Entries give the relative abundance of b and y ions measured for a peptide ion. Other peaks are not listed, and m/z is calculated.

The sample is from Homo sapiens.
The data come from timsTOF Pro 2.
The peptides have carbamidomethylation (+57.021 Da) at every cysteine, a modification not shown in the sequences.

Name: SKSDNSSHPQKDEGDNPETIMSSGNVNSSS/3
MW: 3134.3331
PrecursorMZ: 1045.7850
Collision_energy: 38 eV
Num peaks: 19
394.157 389 y4
656.300 398 b12++
706.300 222 b7
806.845 500 b15++
838.354 453 y9
863.867 490 b16++
969.394 111 y10
976.914 389 b18++
1027.438 102 b19++
1034.442 999 y20++
1083.980 379 b20++
1146.998 111 y22++
1149.501 666 b21++
1183.526 537 y12
1193.017 574 b22++
1371.599 213 b26++
1428.620 222 b27++
1460.610 305 y28++
1524.658 444 y29++

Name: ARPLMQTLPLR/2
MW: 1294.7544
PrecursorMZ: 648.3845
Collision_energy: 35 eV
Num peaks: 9
385.256 328 y3
599.388 314 y5
727.446 614 y6
798.429 157 b7
858.487 771 y7
911.513 657 b8
971.571 314 y8
1068.623 999 y9
1121.650 528 b10

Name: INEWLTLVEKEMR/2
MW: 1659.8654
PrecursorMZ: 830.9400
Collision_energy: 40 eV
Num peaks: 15
306.159 534 y2
357.177 178 b3
543.256 137 b4
563.297 356 y4
656.340 438 b5
692.340 424 y5
757.388 725 b6
791.408 287 y6
870.472 438 b7
904.492 999 y7
969.540 684 b8
1005.540 588 y8
1118.624 903 y9
1304.703 561 y10
1547.789 493 y12